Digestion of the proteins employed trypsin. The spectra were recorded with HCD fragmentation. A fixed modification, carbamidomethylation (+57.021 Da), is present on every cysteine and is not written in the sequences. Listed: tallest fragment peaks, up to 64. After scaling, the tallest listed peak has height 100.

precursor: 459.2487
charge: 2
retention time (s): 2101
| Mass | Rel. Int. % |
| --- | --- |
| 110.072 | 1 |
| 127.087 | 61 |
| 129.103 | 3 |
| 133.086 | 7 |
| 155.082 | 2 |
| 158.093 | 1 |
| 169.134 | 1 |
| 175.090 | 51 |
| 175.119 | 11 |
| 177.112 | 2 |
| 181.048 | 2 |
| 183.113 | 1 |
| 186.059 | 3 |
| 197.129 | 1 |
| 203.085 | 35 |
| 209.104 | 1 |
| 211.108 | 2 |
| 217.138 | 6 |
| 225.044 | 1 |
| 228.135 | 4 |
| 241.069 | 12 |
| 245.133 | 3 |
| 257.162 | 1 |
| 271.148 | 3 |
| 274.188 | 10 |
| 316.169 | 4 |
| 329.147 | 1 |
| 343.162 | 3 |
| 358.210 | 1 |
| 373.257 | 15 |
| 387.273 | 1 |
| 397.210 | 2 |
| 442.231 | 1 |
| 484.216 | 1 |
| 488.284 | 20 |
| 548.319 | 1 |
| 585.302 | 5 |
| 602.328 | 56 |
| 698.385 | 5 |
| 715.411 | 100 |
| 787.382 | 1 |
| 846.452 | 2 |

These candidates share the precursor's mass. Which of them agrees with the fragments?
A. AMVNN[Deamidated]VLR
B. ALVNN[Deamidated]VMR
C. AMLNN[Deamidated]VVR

C, peptide AMLNN[Deamidated]VVR. Match counts for b and y ions: 6 for A, 2 for B and 10 for C.

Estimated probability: 0.99
Ions assigned: 175.119 y1, 274.188 y2, 373.257 y3, 488.284 y4, 602.328 y5, 715.411 y6, 358.210 y6^2+, 846.452 y7, 203.085 b2, 316.169 b3, 158.093 y1-17, 257.162 y2-17, 585.302 y5-17, 698.385 y6-17, 175.090 a2, 217.138 int(ML-28), 228.135 int(LN), 245.133 int(ML), 329.147 int(NN[Deamidated]V), 343.162 int(LNN[Deamidated]), 442.231 int(LNN[Deamidated]V)